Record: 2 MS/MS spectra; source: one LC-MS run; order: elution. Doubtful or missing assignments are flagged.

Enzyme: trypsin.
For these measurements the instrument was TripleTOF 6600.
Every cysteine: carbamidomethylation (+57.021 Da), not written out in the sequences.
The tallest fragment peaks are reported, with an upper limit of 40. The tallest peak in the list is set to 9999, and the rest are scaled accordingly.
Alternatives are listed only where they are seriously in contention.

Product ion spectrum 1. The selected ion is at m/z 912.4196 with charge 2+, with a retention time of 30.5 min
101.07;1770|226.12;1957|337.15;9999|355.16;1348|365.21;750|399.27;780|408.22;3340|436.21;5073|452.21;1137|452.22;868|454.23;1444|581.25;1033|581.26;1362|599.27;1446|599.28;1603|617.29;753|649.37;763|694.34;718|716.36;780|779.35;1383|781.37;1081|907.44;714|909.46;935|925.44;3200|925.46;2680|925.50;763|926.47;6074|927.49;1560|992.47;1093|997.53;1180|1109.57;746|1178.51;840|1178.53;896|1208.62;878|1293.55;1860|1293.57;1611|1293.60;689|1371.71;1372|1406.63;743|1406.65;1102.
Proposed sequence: TTSQLDADGSYFLYSR - fair
Fragment assignments: imm(Q) (101.07); y11 (1293.57); y10-NH3 2+ (581.26); y12 (1406.65); y8 (992.47); y10 (1178.53)

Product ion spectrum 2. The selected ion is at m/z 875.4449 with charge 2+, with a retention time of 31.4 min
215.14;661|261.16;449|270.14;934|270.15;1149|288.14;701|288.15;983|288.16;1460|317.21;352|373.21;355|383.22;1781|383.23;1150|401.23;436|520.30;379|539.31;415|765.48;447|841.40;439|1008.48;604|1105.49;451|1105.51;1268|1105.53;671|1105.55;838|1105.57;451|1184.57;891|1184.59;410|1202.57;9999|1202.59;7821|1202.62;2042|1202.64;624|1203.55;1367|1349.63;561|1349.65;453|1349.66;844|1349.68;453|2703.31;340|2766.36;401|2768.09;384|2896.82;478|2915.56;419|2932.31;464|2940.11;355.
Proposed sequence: SVTLFPPSTEELSTNK - good
Modified residues: none; Formula: C77H124N18O28; Calculated mass: 1748.8832 Da; Precursor error: -4.6 ppm; Intensity explained: 33%; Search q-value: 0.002
Fragment assignments: y11 (1202.59); b4-H2O (383.23); b3 (288.15); b3-H2O (270.14); y11-H2O (1184.57); y12 (1349.66); y10 (1105.55); y9 (1008.48); y2 (261.16); b4 (401.23)